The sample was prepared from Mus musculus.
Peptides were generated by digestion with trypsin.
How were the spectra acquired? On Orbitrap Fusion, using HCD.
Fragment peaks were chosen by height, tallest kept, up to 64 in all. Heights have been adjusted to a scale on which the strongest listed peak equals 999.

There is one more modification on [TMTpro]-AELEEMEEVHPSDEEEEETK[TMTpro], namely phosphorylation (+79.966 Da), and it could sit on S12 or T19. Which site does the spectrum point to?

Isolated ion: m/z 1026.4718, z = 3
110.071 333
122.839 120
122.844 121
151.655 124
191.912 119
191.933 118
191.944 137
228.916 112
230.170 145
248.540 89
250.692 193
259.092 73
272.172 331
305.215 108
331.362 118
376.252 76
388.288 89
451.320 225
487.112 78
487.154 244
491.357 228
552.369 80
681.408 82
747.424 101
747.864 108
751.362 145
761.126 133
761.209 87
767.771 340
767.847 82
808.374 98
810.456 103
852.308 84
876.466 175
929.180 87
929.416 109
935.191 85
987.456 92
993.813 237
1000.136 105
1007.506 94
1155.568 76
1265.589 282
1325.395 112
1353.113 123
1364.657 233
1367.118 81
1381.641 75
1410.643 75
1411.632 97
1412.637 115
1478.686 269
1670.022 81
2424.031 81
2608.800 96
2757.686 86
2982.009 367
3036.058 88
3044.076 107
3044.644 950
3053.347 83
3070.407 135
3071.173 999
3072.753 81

Evidence: y2 at 552.369, y3 at 681.408 and y4 at 810.456. Fits S12. Does not fit T19. The modified site is S12, giving [TMTpro]-AELEEMEEVHPS[Phospho]DEEEEETK[TMTpro].

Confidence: highly likely
Peak annotations:
  110.071 imm(H)
  305.215 intact tag
  376.252 b1
  451.320 y1
  552.369 y2
  681.408 y3
  747.424 b4
  751.362 b10(2+)
  808.374 y11-98(2+)
  810.456 y4
  876.466 b5
  1007.506 b6
  1265.589 b8
  1364.657 b9
  1381.641 y9-98
  1478.686 y10-98